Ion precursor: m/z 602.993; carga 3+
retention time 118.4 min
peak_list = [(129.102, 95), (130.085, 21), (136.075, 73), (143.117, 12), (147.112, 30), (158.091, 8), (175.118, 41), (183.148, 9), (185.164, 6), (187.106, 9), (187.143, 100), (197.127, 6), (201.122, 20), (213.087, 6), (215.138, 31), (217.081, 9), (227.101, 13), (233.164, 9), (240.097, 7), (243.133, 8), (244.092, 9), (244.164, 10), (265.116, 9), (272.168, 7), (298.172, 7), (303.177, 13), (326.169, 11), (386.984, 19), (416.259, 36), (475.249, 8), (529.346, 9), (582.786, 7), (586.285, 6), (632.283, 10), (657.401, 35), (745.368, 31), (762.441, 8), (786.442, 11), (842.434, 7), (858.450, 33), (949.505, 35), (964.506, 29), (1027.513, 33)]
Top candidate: KADTDTLLYEQIIQR
P(correct): 0.99
Elemental formula: C79H131N21O27
Monoisotopic mass: 1805.9523 Da
Share of listed intensity explained: 37%
Backbone bonds with an ion: 9 of 14
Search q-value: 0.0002
Species: Saccharomyces cerevisiae
Neutral mass: 1805.957 Da
Identified fragments: 175.118: y1, 303.177: y2, 416.259: y3, 529.346: y4, 657.401: y5, 786.442: y6, 949.505: y7, 632.283: b6, 745.368: b7, 858.450: b8, 158.091: y1-NH3, 136.075: Y immonium

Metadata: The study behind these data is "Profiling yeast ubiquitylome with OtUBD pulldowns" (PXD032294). organism=Saccharomyces cerevisiae. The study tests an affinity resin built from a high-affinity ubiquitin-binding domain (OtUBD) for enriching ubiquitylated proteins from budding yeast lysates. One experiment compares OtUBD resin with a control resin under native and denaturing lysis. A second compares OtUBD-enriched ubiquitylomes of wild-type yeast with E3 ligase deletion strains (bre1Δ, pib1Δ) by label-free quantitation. Sample details: material: whole cell lysate, affinity pulldown eluate; medium: YPD; time: mid-exponential phase. The digest was prepared with trypsin. Note that the instrument was Q Exactive.